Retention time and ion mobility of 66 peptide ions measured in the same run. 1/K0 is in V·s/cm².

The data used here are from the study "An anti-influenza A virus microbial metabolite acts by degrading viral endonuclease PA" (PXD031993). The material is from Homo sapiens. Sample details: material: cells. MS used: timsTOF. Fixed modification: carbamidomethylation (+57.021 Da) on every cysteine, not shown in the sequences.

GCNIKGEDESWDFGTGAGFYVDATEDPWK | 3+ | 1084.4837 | 73.5 min | 1.047
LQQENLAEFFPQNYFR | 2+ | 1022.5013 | 79.3 min | 1.209
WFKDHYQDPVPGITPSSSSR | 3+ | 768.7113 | 38.9 min | 0.908
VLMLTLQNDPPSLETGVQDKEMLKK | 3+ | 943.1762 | 56.9 min | 1.074
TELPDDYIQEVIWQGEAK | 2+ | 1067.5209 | 78.4 min | 1.219
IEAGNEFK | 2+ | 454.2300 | 16.5 min | 0.791
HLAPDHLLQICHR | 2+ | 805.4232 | 27.8 min | 1.067
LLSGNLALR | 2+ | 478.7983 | 39.3 min | 0.845
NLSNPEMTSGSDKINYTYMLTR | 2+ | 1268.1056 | 52.2 min | 1.327
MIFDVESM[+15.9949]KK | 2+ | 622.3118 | 29.7 min | 0.944
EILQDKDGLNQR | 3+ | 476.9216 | 16.7 min | 0.770
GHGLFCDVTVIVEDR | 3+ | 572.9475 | 61.3 min | 0.819
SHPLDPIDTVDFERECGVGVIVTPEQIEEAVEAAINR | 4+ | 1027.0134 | 89.5 min | 0.988
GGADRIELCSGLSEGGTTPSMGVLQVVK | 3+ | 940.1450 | 64.0 min | 1.029
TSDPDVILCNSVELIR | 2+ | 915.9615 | 70.2 min | 1.123
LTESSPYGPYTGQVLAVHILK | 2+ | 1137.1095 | 63.7 min | 1.318
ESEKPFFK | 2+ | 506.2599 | 16.5 min | 0.877
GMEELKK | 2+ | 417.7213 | 7.6 min | 0.771
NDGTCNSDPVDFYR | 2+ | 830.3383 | 35.9 min | 1.045
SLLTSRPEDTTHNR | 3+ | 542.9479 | 11.6 min | 0.850
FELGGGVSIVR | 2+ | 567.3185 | 52.1 min | 0.901
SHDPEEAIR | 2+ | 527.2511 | 8.4 min | 0.881
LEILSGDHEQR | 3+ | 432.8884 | 21.3 min | 0.799
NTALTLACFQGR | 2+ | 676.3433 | 47.1 min | 0.969
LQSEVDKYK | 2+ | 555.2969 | 9.2 min | 0.927
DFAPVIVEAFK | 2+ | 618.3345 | 75.8 min | 0.919
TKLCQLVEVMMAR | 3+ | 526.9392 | 66.2 min | 0.822
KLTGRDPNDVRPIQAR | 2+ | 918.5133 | 9.8 min | 1.142
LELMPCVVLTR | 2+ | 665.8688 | 68.6 min | 0.968
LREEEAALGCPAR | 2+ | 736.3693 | 15.8 min | 1.003
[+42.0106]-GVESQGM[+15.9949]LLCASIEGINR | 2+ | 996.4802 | 51.7 min | 1.169
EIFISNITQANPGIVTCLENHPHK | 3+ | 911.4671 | 62.1 min | 1.030
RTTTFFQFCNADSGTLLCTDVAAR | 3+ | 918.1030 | 65.7 min | 1.019
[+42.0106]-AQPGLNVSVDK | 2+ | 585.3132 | 15.0 min | 0.912
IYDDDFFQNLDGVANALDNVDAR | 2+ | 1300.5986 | 85.7 min | 1.334
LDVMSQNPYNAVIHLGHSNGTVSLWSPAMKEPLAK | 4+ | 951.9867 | 74.1 min | 1.150
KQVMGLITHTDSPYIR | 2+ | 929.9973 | 35.2 min | 1.176
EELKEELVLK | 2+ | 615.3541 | 32.4 min | 0.949
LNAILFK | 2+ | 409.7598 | 45.4 min | 0.762
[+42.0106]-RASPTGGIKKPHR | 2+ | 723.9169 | 6.1 min | 1.031
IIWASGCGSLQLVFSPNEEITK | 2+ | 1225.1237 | 80.0 min | 1.319
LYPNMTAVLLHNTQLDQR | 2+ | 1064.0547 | 62.9 min | 1.324
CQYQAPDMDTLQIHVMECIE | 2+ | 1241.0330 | 73.6 min | 1.298
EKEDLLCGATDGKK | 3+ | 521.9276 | 12.6 min | 0.838
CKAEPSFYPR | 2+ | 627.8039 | 18.5 min | 0.941
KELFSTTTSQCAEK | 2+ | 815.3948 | 15.8 min | 1.052
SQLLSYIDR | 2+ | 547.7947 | 45.9 min | 0.902
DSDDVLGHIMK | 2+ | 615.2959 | 41.9 min | 0.960
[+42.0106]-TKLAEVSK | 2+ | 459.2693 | 34.0 min | 0.819
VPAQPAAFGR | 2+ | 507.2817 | 31.6 min | 0.869
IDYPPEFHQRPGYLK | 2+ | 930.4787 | 35.4 min | 1.146
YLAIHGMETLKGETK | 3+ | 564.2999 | 30.6 min | 0.865
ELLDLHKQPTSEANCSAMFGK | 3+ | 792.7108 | 40.0 min | 0.950
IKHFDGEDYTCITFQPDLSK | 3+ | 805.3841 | 47.7 min | 0.935
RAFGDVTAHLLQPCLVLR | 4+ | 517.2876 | 63.2 min | 0.825
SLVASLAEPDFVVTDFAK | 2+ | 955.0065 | 80.8 min | 1.178
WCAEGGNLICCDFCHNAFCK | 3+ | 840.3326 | 54.9 min | 0.968
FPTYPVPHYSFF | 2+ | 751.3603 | 77.9 min | 1.000
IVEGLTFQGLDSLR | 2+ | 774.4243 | 69.2 min | 1.037
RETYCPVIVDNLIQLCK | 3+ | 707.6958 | 66.0 min | 0.887
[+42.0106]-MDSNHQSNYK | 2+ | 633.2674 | 8.8 min | 0.935
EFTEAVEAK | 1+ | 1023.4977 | 18.3 min | 1.184
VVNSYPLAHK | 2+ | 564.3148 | 14.3 min | 0.912
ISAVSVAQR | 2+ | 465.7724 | 16.6 min | 0.820
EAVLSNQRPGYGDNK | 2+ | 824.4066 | 12.7 min | 1.078
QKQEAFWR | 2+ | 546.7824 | 18.5 min | 0.880